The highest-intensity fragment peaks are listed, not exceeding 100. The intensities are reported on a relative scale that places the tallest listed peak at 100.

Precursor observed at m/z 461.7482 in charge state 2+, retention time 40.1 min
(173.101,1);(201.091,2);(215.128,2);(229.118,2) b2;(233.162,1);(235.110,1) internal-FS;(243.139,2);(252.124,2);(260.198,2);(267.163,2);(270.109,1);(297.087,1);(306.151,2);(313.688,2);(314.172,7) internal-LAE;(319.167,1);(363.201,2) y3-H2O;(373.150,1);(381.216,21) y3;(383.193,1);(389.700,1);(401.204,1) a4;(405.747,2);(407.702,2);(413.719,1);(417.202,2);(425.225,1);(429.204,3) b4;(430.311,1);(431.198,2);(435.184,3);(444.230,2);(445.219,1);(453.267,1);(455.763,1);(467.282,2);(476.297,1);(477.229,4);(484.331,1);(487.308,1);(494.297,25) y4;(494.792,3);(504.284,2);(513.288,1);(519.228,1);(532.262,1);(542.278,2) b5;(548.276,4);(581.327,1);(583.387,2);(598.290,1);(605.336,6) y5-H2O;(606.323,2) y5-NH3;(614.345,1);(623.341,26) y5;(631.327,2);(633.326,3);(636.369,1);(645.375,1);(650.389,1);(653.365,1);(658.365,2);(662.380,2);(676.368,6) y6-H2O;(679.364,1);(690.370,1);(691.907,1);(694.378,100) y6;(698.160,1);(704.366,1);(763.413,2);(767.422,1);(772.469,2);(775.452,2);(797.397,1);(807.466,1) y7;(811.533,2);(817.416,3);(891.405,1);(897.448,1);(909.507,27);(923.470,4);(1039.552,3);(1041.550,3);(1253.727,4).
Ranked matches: {"DLAEIFSK": "firm"}
Modified residues: none | Molecular formula: C42H67N9O14 | Theoretical neutral mass: 921.4807 Da | Error: +1.2 ppm | Matched intensity: 58% | Cleavages seen: 5 of 7 | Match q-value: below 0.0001 | Protein: CBS domain-containing protein (SAMN05444388_101878, A0A1M5HIM7) | Protein positions: 100-107 | Protein's organism: Flavobacterium johnsoniae

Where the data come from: Taxonomy: Flavobacterium johnsoniae. Digestion protease: trypsin. Data were collected on timsTOF Pro.